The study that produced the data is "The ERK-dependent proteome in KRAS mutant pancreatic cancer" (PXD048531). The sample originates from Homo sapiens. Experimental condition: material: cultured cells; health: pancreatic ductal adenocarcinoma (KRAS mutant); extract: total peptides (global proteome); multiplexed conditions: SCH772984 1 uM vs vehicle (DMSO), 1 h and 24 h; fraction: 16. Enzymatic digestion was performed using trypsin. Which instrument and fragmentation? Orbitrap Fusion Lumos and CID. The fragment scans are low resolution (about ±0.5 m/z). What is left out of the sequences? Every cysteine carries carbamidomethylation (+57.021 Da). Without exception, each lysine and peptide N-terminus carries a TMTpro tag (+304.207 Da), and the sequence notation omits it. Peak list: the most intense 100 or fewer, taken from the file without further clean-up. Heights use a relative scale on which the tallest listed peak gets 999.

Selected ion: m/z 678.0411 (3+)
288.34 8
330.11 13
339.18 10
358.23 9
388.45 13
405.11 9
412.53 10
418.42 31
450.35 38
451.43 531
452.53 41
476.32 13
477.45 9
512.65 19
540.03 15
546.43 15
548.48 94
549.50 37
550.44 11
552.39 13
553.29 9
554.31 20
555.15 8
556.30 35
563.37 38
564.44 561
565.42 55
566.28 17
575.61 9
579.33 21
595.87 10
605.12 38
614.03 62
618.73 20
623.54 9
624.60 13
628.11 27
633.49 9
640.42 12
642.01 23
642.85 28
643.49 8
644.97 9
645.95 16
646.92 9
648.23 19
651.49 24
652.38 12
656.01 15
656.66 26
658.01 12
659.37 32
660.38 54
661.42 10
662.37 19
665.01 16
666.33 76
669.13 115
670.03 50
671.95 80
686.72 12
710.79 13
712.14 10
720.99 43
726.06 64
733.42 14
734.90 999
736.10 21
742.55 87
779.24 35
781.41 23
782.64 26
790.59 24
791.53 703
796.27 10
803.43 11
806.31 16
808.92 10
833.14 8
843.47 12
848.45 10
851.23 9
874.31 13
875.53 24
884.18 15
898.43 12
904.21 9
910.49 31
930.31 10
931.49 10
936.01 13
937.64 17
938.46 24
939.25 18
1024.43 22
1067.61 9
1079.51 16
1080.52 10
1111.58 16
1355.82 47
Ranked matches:
1. IFSEENSDEIIK 0.99
Calculated monoisotopic mass: 2031.1021 Da | Intensity explained: 48% | Cleavages seen: 8 of 11 | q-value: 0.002 | Protein match: Anaphase-promoting complex subunit 4 (ANAPC4, Q9UJX5) | Protein positions: 155-166 | Taxon: Homo sapiens | Neutral mass: 2031.101 Da | Order taken from the database: F2-E4, N6-S7
Marked peaks:
451.43: y1
564.44: y2
418.42: b1
781.41: b4
910.49: b5
556.30: b7++
614.03: b8++
1355.82: b9
791.53: b11++
548.48: b2-NH3
669.13: b9-H2O++
782.64: b11-H2O++
671.95: precursor-H2O+++
452.53: y1 13C
549.50: b2-NH3 13C